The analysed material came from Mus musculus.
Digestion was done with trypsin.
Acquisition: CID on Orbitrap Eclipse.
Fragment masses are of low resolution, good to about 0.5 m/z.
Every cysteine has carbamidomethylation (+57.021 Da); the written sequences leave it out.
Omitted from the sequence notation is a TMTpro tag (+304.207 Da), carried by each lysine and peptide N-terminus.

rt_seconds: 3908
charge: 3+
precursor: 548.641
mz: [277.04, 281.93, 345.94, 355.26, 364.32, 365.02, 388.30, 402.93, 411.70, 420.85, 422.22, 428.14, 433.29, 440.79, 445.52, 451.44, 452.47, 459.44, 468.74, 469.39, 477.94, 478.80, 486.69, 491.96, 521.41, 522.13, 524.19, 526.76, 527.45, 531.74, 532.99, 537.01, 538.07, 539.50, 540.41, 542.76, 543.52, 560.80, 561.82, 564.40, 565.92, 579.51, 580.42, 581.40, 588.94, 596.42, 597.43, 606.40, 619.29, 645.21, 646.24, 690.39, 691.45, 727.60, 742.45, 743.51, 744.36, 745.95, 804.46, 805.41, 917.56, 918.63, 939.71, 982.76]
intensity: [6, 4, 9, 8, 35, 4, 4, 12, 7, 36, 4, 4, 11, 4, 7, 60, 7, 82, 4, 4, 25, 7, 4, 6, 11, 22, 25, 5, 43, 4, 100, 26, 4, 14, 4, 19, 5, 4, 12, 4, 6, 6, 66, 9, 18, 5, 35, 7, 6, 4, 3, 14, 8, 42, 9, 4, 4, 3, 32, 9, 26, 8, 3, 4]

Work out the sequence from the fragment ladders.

For precursor m/z 548.641 and charge 3+: neutral mass 1642.901 Da.

In the y series, reading runs from the C-terminus and begins at water plus a proton (19.018):
y1 451.44: +432.42 = K(+304.21)
y2 580.42: +128.98 = E
y3 727.60: +147.18 = maybe F, or M(+15.99)
Mass difference, last y ion to MH+: 916.31 = a gap, left open

The b series goes from the N-terminus, and its starting value is a proton (1.007):
b1 433.29: +432.28 = Q with the terminal +304.21
b3 690.39: +257.10 = possibly A + W, or C(+57.02) + P, or E + Q, or R + T
b4 804.46: +114.07 = N
b5 917.56: +113.10 = L/I
Remaining mass between the last b ion and MH+ - H2O: 708.34 = a gap, left open

Together the steps give Q(257.10 Da)NL(147.18 Da)EK, with each open stretch written as its mass. I and L are not distinguished.

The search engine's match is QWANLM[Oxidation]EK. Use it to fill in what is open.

The gap of 257.10 is WA, calculated 257.116.
The gap of 147.18 is M[Oxidation], calculated 147.035.
The whole peptide comes to 1642.900 Da, against 1642.901 measured.

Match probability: 99%
Fragment annotation:
| m/z | ion |
|---|---|
| 345.94 | b3²⁺ |
| 364.32 | y3²⁺ |
| 402.93 | b4²⁺ |
| 420.85 | y4²⁺ |
| 433.29 | b1 |
| 451.44 | y1 |
| 452.47 | y1+i |
| 459.44 | b5²⁺ |
| 477.94 | y5²⁺ |
| 532.99 | b6²⁺ |
| 542.76 | prec-H2O³⁺ |
| 580.42 | y2 |
| 581.40 | y2+i |
| 597.43 | b7²⁺ |
| 606.40 | y7²⁺ |
| 690.39 | b3 |
| 727.60 | y3 |
| 804.46 | b4 |
| 805.41 | b4+i |
| 917.56 | b5 |
| 918.63 | b5+i |